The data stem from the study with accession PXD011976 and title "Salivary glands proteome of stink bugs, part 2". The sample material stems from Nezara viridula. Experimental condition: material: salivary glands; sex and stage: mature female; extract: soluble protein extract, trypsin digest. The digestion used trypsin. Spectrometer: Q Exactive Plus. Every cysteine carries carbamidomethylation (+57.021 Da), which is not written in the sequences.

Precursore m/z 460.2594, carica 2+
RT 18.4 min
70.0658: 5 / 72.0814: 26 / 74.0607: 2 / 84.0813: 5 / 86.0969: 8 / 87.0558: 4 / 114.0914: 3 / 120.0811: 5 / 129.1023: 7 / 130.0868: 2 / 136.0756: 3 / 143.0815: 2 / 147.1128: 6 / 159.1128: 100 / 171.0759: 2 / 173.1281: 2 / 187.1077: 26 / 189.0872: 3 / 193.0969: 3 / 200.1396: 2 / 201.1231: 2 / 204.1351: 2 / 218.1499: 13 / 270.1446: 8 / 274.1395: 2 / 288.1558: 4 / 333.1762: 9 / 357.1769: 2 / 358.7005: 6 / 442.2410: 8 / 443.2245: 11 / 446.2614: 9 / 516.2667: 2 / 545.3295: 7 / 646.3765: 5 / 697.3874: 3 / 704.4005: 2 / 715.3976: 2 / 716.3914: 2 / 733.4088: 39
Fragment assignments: y1 at 147.1128; y2 at 218.1499; y3 at 333.1762; y4 at 446.2614; y5 at 545.3295; y6 at 646.3765; y7 at 733.4088; b2 at 187.1077; b3 at 274.1395; y1-18 at 129.1023; y1-17 at 130.0868; y2-18 at 200.1396; y2-17 at 201.1231; y7-18 at 715.3976; b4-18 at 357.1769; a2 at 159.1128; int. ST-18 at 171.0759; int. ST at 189.0872; int. VST-18 at 270.1446; int. VST at 288.1558; Imm-V at 72.0814; Imm-T at 74.0607; Imm-K-17 at 84.0813; Imm-L/I at 86.0969
Putative peptide: SVSTVIDAK
Match confidence: confident, 99%
Chemical formula: C39H70N10O15
Monoisotopic mass: 918.5022 Da
Precursor error: +2.2 ppm
Matched intensity: 82%
Bond coverage: 7 of 8
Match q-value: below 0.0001
Neutral mass: 918.504 Da
Order not fixed by the main ion series: S1-V2